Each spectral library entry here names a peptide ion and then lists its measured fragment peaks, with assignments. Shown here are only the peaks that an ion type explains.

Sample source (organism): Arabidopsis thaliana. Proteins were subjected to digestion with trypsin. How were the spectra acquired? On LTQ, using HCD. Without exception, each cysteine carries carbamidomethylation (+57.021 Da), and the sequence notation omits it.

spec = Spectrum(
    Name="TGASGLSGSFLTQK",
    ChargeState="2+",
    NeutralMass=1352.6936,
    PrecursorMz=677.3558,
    x=[101.071, 120.081, 129.102, 130.086, 131.081, 147.113, 159.076, 230.113, 258.144, 376.219, 780.425, 867.456, 1037.556, 1124.596],
    I=[900, 392, 784, 356, 239, 825, 999, 473, 266, 248, 245, 679, 245, 291],
    ion=["Imm-Q", "Imm-F", "y1-H2O", "y1-NH3", "a2", "y1", "b2", "b3", "y2-NH3", "y3", "y7", "y8", "y10", "y11"]
)
Probability: 99%

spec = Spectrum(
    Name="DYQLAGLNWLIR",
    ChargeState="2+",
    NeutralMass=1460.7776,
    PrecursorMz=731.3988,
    x=[101.071, 136.076, 159.091, 175.119, 242.150, 251.102, 279.097, 288.202, 389.143, 401.286, 407.155, 520.239, 587.371, 701.409, 814.497, 871.514, 942.552, 1055.636],
    I=[730, 555, 186, 490, 178, 999, 488, 174, 97, 114, 642, 152, 100, 270, 116, 932, 965, 509],
    ion=["Imm-Q", "Imm-Y", "Imm-W", "y1", "int(LAG)", "a2", "b2", "y2", "b3-H2O", "y3", "b3", "b4", "y4", "y5", "y6", "y7", "y8", "y9"]
)
Probability: 99%

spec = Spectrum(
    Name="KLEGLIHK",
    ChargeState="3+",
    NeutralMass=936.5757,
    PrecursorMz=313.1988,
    x=[102.055, 110.071, 129.102, 130.086, 147.113, 266.161, 284.171, 307.523, 397.256, 411.222, 567.361],
    I=[103, 505, 807, 680, 999, 143, 240, 65, 96, 77, 69],
    ion=["Imm-E", "Imm-H", "y1-H2O", "y1-NH3", "y1", "y2-H2O", "y2", "parent-NH3+++", "y3", "b4-NH3", "y5"]
)
Probability: 98%